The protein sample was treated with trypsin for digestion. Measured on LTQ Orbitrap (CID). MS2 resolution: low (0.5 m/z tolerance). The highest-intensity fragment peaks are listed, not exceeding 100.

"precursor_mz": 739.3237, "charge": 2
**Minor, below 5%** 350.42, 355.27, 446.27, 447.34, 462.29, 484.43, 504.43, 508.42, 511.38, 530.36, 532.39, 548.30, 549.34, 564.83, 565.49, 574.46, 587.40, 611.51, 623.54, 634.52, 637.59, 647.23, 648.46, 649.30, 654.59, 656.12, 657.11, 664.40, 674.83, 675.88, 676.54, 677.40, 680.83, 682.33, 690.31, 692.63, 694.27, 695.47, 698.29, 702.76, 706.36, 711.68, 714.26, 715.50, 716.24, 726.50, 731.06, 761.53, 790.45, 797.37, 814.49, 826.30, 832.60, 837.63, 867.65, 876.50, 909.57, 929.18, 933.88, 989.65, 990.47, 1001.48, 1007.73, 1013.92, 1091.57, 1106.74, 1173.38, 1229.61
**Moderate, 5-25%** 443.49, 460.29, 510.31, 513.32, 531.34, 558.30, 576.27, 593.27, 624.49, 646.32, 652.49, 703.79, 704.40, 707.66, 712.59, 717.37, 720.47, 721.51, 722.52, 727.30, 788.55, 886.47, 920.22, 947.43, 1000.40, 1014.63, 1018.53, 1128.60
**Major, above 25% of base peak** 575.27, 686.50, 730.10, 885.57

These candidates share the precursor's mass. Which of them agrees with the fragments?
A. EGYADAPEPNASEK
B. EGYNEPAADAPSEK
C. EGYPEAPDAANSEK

EGYNEPAADAPSEK, choice B.

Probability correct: 99%
Assignments:
y9	885.57
b5-H2O	575.27
prec-H2O++	730.10
y4	460.29
b5	593.27
y6	646.32
y10	1014.63
y7	717.37
y9 isotope	886.47
y5	531.34
b10	1018.53
y5-H2O	513.32
y11	1128.60
b10-H2O	1000.40
b9	947.43
b4-H2O	446.27
a10	990.47
b6	690.31
y6 isotope	647.23
y5 isotope	532.39